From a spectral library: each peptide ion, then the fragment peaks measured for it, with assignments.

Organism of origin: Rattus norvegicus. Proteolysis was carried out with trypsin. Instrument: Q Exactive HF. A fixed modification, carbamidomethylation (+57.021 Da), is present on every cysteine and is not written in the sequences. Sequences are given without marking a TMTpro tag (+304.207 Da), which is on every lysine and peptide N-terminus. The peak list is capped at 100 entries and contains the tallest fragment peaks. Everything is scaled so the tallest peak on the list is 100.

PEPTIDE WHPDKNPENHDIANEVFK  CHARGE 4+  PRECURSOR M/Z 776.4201
	2942.522 [4]
	2924.500 [2]
	2505.277 [1] "b16"
	2406.208 [7] "b15"
	2388.183 [2] "b15-H2O"
	2301.160 [1]
	2277.163 [5] "b14"
	2259.143 [1] "b14-H2O"
	2163.124 [4] "b13"
	2092.087 [5] "b12"
	2064.092 [2] "a12"
	1979.002 [22] "b11"
	1960.978 [3] "b11-H2O"
	1863.976 [2] "b10"
	1835.980 [2] "a10"
	1822.879 [2]
	1818.865 [4]
	1726.915 [4] "b9"
	1679.857 [1]
	1612.873 [3] "b8"
	1552.966 [3]
	1551.790 [100]
	1534.767 [3]
	1420.651 [2]
	1394.665 [20]
	1390.653 [18]
	1386.778 [4] "b6"
	1373.625 [2]
	1351.656 [2]
	1319.617 [1]
	1227.645 [1]
	1133.542 [2]
	1034.473 [3]
	1011.581 [3] "y6"
	940.543 [3] "y5"
	883.467 [4]
	826.499 [2] "y4"
	736.399 [2]
	697.457 [4] "y3"
	669.331 [2]
	652.305 [1]
	628.353 [4] "b2"
	600.359 [1] "a2"
	598.389 [9] "y2"
	491.294 [2] "b1"
	451.320 [5] "y1"
	419.257 [2]
	384.188 [1]
	323.225 [1]
	305.214 [2] "whole tag"
	233.180 [1]
	230.170 [2]
	175.119 [2]
	120.081 [1] "F immonium"
	110.071 [2] "H immonium"
P(correct): 99%

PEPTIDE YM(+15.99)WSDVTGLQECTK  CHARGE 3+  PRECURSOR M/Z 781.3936
	2278.114 [60]
	2260.101 [3]
	2234.087 [7]
	2185.986 [3]
	2181.973 [8]
	2120.988 [38]
	2116.974 [27]
	2099.963 [13]
	2072.953 [4]
	1575.726 [8]
	1460.701 [12]
	1437.724 [4] "y10-NH3"
	1373.674 [10] "b9"
	1345.682 [3] "a9"
	1309.676 [5] "b9-CH4SO"
	1281.682 [4]
	1260.590 [37] "b8"
	1242.579 [26] "b8-H2O"
	1240.654 [6] "y8"
	1203.568 [22] "b7"
	1196.589 [16] "b8-CH4SO"
	1185.558 [13] "b7-H2O"
	1178.579 [8]
	1167.547 [4]
	1159.543 [3]
	1139.592 [10]
	1139.570 [3] "b7-CH4SO"
	1121.569 [4]
	1102.520 [29] "b6"
	1082.585 [3] "y6"
	1074.523 [7] "a6"
	1073.991 [3]
	1056.514 [3]
	1038.526 [10] "b6-CH4SO"
	1003.452 [100] "b5"
	985.442 [13] "b5-H2O"
	969.500 [24] "y5"
	952.474 [20] "y5-NH3"
	951.489 [17] "y5-H2O"
	939.454 [33] "b5-CH4SO"
	934.461 [3]
	888.424 [24] "b4"
	887.462 [3]
	878.406 [9]
	870.414 [4] "b4-H2O"
	841.441 [59] "y4"
	827.425 [3]
	823.429 [18] "y4-H2O"
	820.431 [3]
	801.393 [34] "b3"
	786.411 [6]
	773.397 [8] "a3"
	763.379 [4]
	759.368 [3]
	741.356 [7]
	737.395 [6] "b3-CH4SO"
	712.399 [67] "y3"
	709.399 [4]
	694.388 [4] "y3-H2O"
	680.414 [15]
	650.351 [3]
	621.426 [3]
	619.411 [3]
	615.313 [53] "b2"
	603.379 [9]
	567.329 [5]
	552.368 [51] "y2"
	551.315 [5] "b2-CH4SO"
	534.357 [5] "y2-H2O"
	508.342 [10]
	468.278 [18] "b1"
	451.320 [57] "y1"
	440.283 [8] "a1"
	418.299 [3]
	401.113 [3]
	400.219 [3] "internal-TGLQ"
	389.146 [4] "internal-WSD"
	388.289 [8]
	348.257 [5]
	323.225 [16]
	305.215 [13] "whole tag"
	298.140 [3]
	272.161 [4] "internal-TGL"
	258.109 [9] "internal-QE"
	242.150 [5] "internal-LQ"
	241.082 [5]
	240.098 [4] "internal-QE-H2O"
	233.180 [6]
	232.177 [3]
	230.170 [10]
	201.123 [3] "internal-VT"
	187.108 [5]
	175.119 [7]
	171.113 [5] "internal-GL"
	159.092 [20] "W immonium"
	159.077 [4] "internal-TG"
	143.118 [11] "internal-GL-CO"
	136.076 [5] "Y immonium"
	120.081 [7]
	110.071 [13]
P(correct): 99%